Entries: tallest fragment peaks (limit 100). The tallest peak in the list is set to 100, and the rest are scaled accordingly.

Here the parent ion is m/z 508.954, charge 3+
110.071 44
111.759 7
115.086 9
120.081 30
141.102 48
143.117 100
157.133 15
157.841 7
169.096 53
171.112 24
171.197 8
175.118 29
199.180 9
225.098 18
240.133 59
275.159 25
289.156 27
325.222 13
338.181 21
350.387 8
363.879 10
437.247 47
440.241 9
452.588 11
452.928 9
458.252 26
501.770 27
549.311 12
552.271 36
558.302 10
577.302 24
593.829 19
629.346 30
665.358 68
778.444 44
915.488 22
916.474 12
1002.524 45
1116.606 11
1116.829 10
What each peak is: 110.071 imm H, 141.102 internal PA-CO, 143.117 a2, 169.096 internal PA, 171.112 b2, 175.118 y1, 225.098 internal SH, 240.133 internal PAA, 338.181 y2, 437.247 y3, 458.252 y7 2+, 501.770 y8 2+, 549.311 y9-H2O 2+, 552.271 y4, 558.302 y9 2+, 577.302 internal PAAISH, 593.829 y10 2+, 629.346 y11 2+, 665.358 y5, 778.444 y6, 915.488 y7, 1002.524 y8
Possible sequences:
#1 AVPAAISHLIDVYR | 99%
Modified residues: none; Formula: C70H113N19O19; Protein: Putative Sulfite reductase, contains SirA-like domain (NITMOv2_0334, A0A0K2G838); Organism: Nitrospira moscoviensis; Neutral mass: 1523.840 Da

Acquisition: This one is from Nitrospira moscoviensis. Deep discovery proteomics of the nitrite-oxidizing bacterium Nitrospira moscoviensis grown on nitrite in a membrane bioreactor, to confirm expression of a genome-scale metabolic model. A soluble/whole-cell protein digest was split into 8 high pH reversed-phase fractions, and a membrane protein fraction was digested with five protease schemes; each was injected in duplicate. Soluble proteins: bead/sonication lysis, TCA precipitation, urea, DTT/IAM, trypsin, high pH RP fractionation (8 fractions). Membranes: French press, ultracentrifugation, DDM solubilisation, LysC/trypsin/chymotrypsin digests, Oasis HLB. Nano-LC DDA on Q Exactive Plus, duplicate injections. Recorded for this sample: run type: fraction series; strain: M-1; genome: NZ_CP011801.1; material: cells; medium: NOB mineral salts medium with nitrite; setting: membrane bioreactor, steady state; extract: soluble protein fraction, high pH reversed-phase fractionated; fraction: high pH fraction 7. The digesting enzyme was trypsin.